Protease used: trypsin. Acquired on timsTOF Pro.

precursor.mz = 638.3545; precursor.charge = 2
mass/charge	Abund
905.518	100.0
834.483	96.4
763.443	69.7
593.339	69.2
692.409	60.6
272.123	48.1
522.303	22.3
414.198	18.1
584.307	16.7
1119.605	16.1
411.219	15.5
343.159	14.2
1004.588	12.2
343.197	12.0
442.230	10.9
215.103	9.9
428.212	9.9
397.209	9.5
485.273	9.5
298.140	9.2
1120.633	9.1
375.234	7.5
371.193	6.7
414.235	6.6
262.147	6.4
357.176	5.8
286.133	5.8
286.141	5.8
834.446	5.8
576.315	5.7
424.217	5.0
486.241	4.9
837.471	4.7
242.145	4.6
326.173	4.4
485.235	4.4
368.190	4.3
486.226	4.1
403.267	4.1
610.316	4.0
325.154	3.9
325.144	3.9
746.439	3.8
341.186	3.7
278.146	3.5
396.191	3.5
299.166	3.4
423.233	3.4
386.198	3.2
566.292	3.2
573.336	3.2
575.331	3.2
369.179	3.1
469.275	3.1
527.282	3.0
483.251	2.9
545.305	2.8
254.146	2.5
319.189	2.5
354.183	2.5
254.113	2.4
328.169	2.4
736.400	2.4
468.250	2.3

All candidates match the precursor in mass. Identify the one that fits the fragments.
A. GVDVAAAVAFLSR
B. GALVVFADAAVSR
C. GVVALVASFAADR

(A)

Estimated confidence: very strong
Annotated peaks:
- 905.518: y9
- 834.483: y8
- 763.443: y7
- 593.339: y5
- 692.409: y6
- 272.123: b3
- 522.303: y4
- 584.307: b7
- 1119.605: y11
- 1004.588: y10
- 343.197: a4
- 442.230: b5
- 215.103: internal VD
- 375.234: y3
- 371.193: b4
- 414.235: a5
- 262.147: y2
- 357.176: internal DVAA
- 286.141: internal DVA
- 576.315: y5-NH3
- 424.217: b5-H2O
- 566.292: b7-H2O
- 575.331: y5-H2O
- 254.113: b3-H2O
- 736.400: b9-H2O